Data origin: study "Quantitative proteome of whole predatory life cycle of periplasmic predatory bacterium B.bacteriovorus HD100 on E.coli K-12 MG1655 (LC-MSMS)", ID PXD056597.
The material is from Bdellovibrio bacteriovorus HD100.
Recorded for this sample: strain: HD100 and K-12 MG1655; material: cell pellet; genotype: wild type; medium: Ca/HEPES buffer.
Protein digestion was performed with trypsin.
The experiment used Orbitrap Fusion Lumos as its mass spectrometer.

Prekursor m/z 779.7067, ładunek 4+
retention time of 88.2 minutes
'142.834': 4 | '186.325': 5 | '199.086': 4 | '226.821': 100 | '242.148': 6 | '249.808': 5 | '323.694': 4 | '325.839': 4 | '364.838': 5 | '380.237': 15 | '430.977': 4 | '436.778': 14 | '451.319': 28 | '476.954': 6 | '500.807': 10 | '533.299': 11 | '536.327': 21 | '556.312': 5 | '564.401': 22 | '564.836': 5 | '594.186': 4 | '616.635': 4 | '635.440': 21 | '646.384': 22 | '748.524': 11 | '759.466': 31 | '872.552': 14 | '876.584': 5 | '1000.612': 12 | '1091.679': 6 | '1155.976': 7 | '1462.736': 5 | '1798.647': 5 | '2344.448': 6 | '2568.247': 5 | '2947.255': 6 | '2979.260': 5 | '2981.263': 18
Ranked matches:
  [TMTpro]-NNILLQAGVSVLGQANQSQQLALK[TMTpro], probability 0.90
Calculated mass: 3114.8010 Da
Share of listed intensity explained: 39%
Bond coverage: 11 of 23
Order taken from the database: N1-N2, A7-Q17, S18-Q19
Assigned peaks:
y1: 451.319
b2: 533.299
y2: 564.401
y3: 635.440
b3: 646.384
y4: 748.524
b4: 759.466
b5: 872.552
y5: 876.584
b6: 1000.612
y7: 1091.679